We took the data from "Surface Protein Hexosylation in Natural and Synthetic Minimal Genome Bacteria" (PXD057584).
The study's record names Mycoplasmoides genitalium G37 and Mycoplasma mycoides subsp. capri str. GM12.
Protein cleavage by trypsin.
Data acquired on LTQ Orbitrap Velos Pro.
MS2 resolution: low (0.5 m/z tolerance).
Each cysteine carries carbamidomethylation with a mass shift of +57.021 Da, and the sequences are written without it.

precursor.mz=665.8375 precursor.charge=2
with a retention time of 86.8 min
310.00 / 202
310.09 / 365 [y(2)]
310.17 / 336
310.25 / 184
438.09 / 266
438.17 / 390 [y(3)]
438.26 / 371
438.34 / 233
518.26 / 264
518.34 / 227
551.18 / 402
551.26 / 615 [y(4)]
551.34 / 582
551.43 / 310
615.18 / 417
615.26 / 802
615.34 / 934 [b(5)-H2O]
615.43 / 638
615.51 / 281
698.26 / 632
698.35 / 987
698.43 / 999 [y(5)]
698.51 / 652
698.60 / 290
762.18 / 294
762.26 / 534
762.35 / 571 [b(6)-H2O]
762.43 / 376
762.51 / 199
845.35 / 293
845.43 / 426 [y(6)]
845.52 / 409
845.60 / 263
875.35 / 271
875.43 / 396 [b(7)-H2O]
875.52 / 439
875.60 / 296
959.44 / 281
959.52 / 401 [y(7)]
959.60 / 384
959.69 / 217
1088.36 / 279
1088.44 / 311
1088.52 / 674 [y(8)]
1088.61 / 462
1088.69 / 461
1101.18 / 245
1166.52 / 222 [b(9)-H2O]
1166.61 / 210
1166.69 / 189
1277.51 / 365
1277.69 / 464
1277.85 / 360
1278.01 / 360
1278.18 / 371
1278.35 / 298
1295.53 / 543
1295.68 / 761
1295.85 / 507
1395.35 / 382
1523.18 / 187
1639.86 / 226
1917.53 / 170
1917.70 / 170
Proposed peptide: EIENFFLQYK, 99%
Mods: none; Matched intensity: 23%; From protein: Inorganic pyrophosphatase (ppa, A0AAE2JTF1); Location: 121-130; Neutral mass: 1329.660 Da; Cleavage: one end was not made by the enzyme; Order not shown by the fragments: E1-I2, Y9-K10